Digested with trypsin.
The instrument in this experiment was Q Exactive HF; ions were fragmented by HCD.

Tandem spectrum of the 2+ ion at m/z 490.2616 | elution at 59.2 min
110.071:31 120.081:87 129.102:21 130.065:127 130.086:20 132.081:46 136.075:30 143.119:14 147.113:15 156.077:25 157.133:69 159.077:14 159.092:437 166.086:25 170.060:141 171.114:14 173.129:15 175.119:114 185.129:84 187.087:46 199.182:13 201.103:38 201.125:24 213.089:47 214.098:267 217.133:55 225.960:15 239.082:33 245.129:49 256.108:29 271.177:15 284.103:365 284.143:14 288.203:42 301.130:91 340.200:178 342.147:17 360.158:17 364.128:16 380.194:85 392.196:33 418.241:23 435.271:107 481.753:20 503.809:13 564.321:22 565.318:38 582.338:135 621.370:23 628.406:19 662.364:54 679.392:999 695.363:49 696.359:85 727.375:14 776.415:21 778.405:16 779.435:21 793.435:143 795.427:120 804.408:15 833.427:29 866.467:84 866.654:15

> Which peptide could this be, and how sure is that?
WNPFFIR
ID confidence: 99%

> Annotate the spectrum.
y1 = 175.119; y2 = 288.203; y3 = 435.271; y4 = 582.338; y5 = 679.392; y5^2+ = 340.200; y6 = 793.435; b2 = 301.130; y2-NH3 = 271.177; y3-NH3 = 418.241; y4-NH3 = 565.318; y5-NH3 = 662.364; y6-NH3 = 776.415; b2-NH3 = 284.103; p-NH3^2+ = 481.753; int. PF-CO = 217.133; int. PF = 245.129; int. PFF = 392.196; Imm-F = 120.081; Imm-W = 159.092

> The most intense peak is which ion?
What appears at m/z 679.392 is y5, namely the last 5 residues (PFFIR), charge 1+.

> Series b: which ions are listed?
b2.

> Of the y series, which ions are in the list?
y1, y2, y3, y4, y5 and y6.

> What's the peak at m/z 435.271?
You are looking at y3 at m/z 435.271, which corresponds to the last 3 residues (FIR), charge 1+.